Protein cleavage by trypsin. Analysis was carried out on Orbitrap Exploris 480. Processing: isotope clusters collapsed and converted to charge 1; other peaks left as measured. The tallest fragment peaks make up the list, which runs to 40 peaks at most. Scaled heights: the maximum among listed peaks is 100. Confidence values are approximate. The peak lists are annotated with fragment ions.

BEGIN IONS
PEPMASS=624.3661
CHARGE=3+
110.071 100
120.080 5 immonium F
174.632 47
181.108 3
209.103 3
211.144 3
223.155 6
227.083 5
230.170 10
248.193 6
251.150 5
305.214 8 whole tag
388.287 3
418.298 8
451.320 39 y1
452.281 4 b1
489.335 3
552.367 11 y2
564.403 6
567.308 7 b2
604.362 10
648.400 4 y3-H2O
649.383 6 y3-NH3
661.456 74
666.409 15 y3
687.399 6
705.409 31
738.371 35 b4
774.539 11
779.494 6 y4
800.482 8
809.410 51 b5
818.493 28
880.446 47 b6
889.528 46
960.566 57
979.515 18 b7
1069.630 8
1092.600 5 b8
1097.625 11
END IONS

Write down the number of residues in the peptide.
Number of residues: 12.

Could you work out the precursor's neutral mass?
Neutral mass: 1870.076 Da; formula: (m/z − 1.00728) × 3.

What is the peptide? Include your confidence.
(+304.21)-FDGNAAVLLNTK(+304.21)
Chance of being right: 99%
Runners-up: none found

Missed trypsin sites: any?
There are none.

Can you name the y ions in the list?
y1, y2, y3 and y4.

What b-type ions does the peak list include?
b1, b2, b4, b5, b6, b7 and b8.

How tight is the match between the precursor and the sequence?
Error -2.4 ppm vs. calculated m/z 624.3676.